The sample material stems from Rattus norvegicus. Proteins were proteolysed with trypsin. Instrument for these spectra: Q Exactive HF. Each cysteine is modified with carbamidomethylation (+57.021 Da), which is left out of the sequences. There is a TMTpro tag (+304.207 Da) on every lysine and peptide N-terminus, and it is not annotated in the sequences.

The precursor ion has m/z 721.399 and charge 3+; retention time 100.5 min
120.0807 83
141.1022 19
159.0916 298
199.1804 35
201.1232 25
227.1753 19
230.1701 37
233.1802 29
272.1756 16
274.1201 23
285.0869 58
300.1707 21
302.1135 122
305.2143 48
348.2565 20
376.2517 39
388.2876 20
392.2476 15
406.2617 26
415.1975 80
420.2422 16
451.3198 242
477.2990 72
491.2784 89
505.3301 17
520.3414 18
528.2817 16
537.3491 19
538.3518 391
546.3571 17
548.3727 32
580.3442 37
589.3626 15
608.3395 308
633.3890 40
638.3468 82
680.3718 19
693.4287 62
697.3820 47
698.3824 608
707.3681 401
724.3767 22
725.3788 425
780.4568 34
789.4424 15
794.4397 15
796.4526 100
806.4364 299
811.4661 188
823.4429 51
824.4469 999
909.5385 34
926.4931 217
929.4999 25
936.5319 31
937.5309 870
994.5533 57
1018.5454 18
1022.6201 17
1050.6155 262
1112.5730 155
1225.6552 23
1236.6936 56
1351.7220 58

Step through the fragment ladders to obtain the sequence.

The neutral mass is 2161.175 Da for the 3+ precursor at m/z 721.399.

y fragments, read from the C-terminus, starting with one water and one proton (19.018):
y1 451.3198: +432.3020 = K(+304.21)
y2 538.3518: +87.0320 = S
y3 698.3824: +160.0306 = C(+57.02)
y4 811.4661: +113.0837 = L/I
y5 926.4931: +115.0270 = D
y6 1112.5730: +186.0799 = W
y7 1225.6552: +113.0822 = L/I
Going from the last y ion to the whole peptide (MH+): 936.53 = unidentified residues

b ions: N-terminus first, starting mass one proton (1.007):
b1 376.2517: +375.2444 = A with the terminal +304.21
b2 491.2784: +115.0267 = D
b3 638.3468: +147.0684 = F
b4 725.3788: +87.0320 = S
b5 824.4469: +99.0681 = V
b6 937.5309: +113.0840 = L/I
b7 1050.6155: +113.0846 = L/I
b8 1236.6936: +186.0781 = W
b9 1351.7220: +115.0284 = D

The peptide that matches is ADFSVLIWDICSK, with a calculated mass of 2161.174 Da. Telling L from I takes more than these masses.

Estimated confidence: very high
Peak identities:
imm F	120.0807
imm W	159.0916
int(LI-CO)	199.1804
int(LI)	227.1753
int(IW-CO)	272.1756
int(IC)	274.1201
int(IW)	300.1707
int(WD)	302.1135
intact tag	305.2143
a1	348.2565
b1	376.2517
int(IWD)	415.1975
y1	451.3198
b2	491.2784
y2-H2O	520.3414
int(LIWD)	528.2817
y2	538.3518
b3	638.3468
y3-H2O	680.3718
a4	697.3820
y3	698.3824
b4-H2O	707.3681
b4	725.3788
y4-NH3	794.4397
a5	796.4526
b5-H2O	806.4364
y4	811.4661
b5	824.4469
a6	909.5385
y5	926.4931
b6	937.5309
a7	1022.6201
b7	1050.6155
y6	1112.5730
y7	1225.6552
b8	1236.6936
b9	1351.7220